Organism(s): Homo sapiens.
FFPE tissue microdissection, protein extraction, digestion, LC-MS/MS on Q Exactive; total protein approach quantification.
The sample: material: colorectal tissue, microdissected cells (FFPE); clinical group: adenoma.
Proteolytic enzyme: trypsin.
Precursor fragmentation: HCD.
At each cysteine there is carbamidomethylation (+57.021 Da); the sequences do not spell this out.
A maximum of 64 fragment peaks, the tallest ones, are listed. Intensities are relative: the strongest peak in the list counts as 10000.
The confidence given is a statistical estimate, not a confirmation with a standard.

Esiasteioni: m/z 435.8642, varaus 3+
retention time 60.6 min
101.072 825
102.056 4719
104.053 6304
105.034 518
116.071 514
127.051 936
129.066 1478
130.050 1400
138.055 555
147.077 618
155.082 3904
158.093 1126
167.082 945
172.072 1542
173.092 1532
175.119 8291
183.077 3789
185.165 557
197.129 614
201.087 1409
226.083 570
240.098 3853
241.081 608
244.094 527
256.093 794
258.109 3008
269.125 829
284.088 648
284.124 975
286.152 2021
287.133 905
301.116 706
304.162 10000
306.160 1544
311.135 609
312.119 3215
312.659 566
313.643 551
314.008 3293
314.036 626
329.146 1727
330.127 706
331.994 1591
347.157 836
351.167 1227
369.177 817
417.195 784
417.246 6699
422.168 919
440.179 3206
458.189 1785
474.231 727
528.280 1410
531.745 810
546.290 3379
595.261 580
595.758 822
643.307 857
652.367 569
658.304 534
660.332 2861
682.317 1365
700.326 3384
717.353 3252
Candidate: EAEQMGNELER
Estimated probability: 99%
Mods: none
Formula: C51H84N16O22S
Calculated mass: 1304.5667 Da
Error: +3.1 ppm
Share of listed intensity explained: 71%
Backbone bonds with an ion: 9 of 10
Organism: Homo sapiens
Observed mass: 1304.571 Da
Stretches of unproven order: E1-A2
What each peak is: imm Q (101.072) | a1 (102.056) | imm M (104.053) | y1-NH3 (158.093) | int(GN) (172.072) | a2 (173.092) | y1 (175.119) | b2-H2O (183.077) | b2 (201.087) | int(NE-H2O) (226.083) | int(EQ-H2O) (240.098) | int(NE) (244.094) | int(EQ) (258.109) | y2-H2O (286.152) | y2-NH3 (287.133) | int(GNE) (301.116) | y2 (304.162) | int(AEQ-H2O) (311.135) | b3-H2O (312.119) | int(AEQ) (329.146) | b3 (330.127) | y3 (417.246) | b4-H2O (440.179) | b4 (458.189) | y4-H2O (528.280) | y4 (546.290) | y5-NH3 (643.307) | y5 (660.332) | y6-NH3 (700.326) | y6 (717.353)